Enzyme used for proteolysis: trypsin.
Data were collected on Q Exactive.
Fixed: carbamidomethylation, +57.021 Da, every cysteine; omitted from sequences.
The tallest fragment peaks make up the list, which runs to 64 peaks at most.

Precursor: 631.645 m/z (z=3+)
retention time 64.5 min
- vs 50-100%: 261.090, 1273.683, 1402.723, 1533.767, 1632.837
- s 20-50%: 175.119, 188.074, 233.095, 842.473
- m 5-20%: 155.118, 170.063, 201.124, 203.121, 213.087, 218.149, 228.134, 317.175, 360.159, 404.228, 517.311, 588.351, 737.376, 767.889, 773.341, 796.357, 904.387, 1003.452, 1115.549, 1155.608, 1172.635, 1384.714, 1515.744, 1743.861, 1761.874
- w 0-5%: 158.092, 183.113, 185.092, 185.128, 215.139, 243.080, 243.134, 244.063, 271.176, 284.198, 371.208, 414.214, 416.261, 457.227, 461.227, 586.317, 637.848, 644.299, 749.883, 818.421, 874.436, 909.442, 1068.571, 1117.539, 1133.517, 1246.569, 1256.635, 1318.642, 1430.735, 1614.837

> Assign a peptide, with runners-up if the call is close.
MEVMETSSRPDLTGALR [99%]

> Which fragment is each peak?
175.119 → y1+
416.261 → y4+
517.311 → y5+
842.473 → y8+
1172.635 → y11+
1273.683 → y12+
1402.723 → y13+
1533.767 → y14+
1632.837 → y15+
1761.874 → y16+
261.090 → b2+
360.159 → b3+
158.092 → y1-NH3+
271.176 → y2-NH3+
1068.571 → y10-NH3+
1155.608 → y11-NH3+
1384.714 → y13-H2O+
1614.837 → y15-H2O+
1743.861 → y16-H2O+
243.080 → b2-H2O+
233.095 → a2+
185.092 → int(PD-CO)
185.128 → int(AL)
213.087 → int(PD)
215.139 → int(LT)

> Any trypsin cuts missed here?
None were missed.

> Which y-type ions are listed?
y1, y4, y5, y8, y11, y12, y13, y14, y15 and y16.

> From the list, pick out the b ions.
b2 and b3.

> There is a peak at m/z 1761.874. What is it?
The ion observed at m/z 1761.874 is y16+. It represents the last 16 residues (EVMETSSRPDLTGALR), charge 1+.